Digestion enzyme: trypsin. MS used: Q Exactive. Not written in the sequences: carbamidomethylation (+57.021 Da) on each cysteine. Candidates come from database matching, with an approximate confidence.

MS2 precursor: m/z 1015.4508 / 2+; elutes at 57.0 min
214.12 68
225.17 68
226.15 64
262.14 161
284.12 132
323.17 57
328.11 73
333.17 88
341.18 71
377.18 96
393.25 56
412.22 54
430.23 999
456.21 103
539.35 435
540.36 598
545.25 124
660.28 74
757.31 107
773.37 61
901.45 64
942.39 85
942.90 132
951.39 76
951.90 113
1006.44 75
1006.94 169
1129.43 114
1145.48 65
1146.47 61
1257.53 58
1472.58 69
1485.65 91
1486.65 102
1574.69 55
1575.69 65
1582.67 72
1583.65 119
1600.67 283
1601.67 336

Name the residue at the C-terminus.
Lysine, symbol K.

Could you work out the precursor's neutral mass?
It comes to 2028.887 Da, via (m/z − 1.00728) × 2.

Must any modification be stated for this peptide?
No, none to report.

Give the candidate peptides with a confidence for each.
- KPDDWDENEKIDDPADK, confident

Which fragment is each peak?
* 430.23 = y4
* 1601.67 = b13+i
* 1600.67 = b13
* 1006.94 = prec-NH3^2
* 262.14 = y2
* 942.90 = b16^2+i
* 284.12 = int. DPA
* 545.25 = y5
* 1583.65 = b13-NH3
* 1129.43 = b9
* 951.90 = y16^2+i
* 757.31 = b6
* 456.21 = b4
* 1486.65 = b12+i
* 1485.65 = b12
* 333.17 = y3
* 942.39 = b16^2
* 951.39 = y16^2
* 1006.44 = prec-H2O^2
* 660.28 = y6
* 328.11 = int. PDD
* 341.18 = b3
* 1575.69 = y13+i
* 901.45 = y8
* 226.15 = b2
* 773.37 = y7
* 1257.53 = b10
* 323.17 = b3-H2O
* 1574.69 = y13
* 412.22 = y4-H2O

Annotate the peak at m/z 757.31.
The signal at m/z 757.31 is annotated b6: the first 6 residues (KPDDWD), charge 1+.

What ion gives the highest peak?
That peak, m/z 430.23, is y4: the last 4 residues (PADK), charge 1+.